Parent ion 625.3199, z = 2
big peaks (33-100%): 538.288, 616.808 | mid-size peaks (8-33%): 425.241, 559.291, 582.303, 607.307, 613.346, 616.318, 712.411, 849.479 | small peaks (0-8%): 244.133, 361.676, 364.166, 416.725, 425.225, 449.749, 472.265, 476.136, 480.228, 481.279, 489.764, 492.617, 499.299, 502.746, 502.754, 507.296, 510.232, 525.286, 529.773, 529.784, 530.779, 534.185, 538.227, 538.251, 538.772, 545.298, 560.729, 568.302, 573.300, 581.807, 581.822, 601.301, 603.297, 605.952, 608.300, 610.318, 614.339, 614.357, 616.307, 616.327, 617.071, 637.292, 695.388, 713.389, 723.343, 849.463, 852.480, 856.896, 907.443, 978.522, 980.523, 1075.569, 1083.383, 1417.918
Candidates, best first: {"SSPEHVNRPIN": "99%"}
Precursor mass error: +3.3 ppm
Intensity explained: 66%
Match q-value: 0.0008
Residues whose order the peaks leave open: none
Explained peaks: 499.30 [y4], 613.35 [y5], 712.41 [y6], 849.46 [y7], 425.24 [y7++], 978.52 [y8], 489.76 [y8++], 1075.57 [y9], 538.29 [y9++], 581.81 [y10++], 538.23 [b5], 637.29 [b6], 907.44 [b8], 502.75 [b9++], 559.29 [b10++], 695.39 [y6-NH3], 416.73 [y7-NH3++], 529.77 [y9-NH3++], 573.30 [y10-NH3++], 244.13 [a3], 510.23 [a5], 616.31 [precursor-H2O++], 616.81 [precursor-NH3++], 364.17 [int PEH]

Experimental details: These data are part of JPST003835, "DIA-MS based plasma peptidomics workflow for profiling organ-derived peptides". Material from Mus musculus was analysed. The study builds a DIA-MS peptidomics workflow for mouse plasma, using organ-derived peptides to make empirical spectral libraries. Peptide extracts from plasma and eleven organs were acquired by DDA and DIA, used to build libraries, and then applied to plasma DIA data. Experimental condition: material: liver; extract: endogenous peptide extract. No protease step here; the peptides were measured undigested. MS used: timsTOF HT.